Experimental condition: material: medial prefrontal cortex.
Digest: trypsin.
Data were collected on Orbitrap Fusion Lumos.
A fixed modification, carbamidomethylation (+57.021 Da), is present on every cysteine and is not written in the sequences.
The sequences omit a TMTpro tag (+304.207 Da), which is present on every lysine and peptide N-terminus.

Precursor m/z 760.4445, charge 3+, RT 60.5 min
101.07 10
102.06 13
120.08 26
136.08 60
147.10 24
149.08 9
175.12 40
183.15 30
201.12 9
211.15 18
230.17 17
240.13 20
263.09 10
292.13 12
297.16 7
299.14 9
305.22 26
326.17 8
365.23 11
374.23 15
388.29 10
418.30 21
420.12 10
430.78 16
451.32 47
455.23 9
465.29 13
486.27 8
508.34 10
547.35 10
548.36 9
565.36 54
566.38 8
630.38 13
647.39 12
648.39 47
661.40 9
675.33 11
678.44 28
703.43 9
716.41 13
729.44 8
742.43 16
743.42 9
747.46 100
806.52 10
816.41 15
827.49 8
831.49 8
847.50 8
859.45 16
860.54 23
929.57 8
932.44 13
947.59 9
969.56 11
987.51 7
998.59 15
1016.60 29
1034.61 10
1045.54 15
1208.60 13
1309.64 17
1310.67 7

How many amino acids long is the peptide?
Residues: 14.

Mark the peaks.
[(451.32, "y1"), (565.36, "y2"), (678.44, "y3"), (806.52, "y4"), (969.56, "y5"), (418.30, "b1"), (547.35, "b2"), (648.39, "b3"), (747.46, "b4"), (860.54, "b5"), (1034.61, "b7"), (630.38, "b3-H2O"), (729.44, "b4-H2O"), (929.57, "b6-H2O"), (1016.60, "b7-H2O"), (201.12, "internal-TV"), (292.13, "internal-YQ"), (101.07, "imm(Q)"), (102.06, "imm(E)"), (136.08, "imm(Y)"), (305.22, "whole tag")]

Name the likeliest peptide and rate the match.
LETVISSIYYQLNK
Match confidence: confident
Not ruled out: nothing close

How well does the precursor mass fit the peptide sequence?
The calculated m/z is 760.4429, so the error is +2.1 ppm.

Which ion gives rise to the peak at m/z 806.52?
m/z 806.52 is y4: the last 4 residues (QLNK), charge 1+.

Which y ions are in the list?
y1, y2, y3, y4 and y5.